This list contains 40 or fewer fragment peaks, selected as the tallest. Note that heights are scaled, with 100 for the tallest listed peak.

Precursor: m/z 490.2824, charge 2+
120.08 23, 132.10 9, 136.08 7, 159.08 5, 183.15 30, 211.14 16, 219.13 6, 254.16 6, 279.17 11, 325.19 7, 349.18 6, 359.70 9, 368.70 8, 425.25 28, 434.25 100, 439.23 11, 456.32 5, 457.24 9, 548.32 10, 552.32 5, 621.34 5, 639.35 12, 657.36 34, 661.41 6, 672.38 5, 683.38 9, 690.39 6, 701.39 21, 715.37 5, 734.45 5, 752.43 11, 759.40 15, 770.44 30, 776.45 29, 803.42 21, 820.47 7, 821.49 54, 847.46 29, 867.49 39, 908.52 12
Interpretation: ASSVRVTFL, 0.99
Monoisotopic mass: 978.5498 Da
Precursor mass error: +0.4 ppm
Cleavages seen: 5 of 8
Taxon: Homo sapiens
Residues whose order the peaks leave open: V4-T7
Ions assigned:
- imm. F, 120.08
- y1, 132.10
- b2, 159.08
- y2, 279.17
- b7-H2O, 683.38
- b7, 701.39
- y6, 734.45
- y7, 821.49
- y8, 908.52
Probable co-eluting peptide: IPISLHTSL (2+, m/z 490.79): b2 211.14, y2 219.13, y4 457.24, y6 657.36, y7 770.44, y8 867.49

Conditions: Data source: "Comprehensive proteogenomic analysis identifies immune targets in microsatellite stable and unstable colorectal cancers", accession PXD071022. Organism of origin: Homo sapiens. The sample: material: primary tumor tissue (colon); clinical group: colorectal adenocarcinoma; extract: HLA class I peptides (W6/32 immunoprecipitation). Protease: none. The data come from Orbitrap Ascend.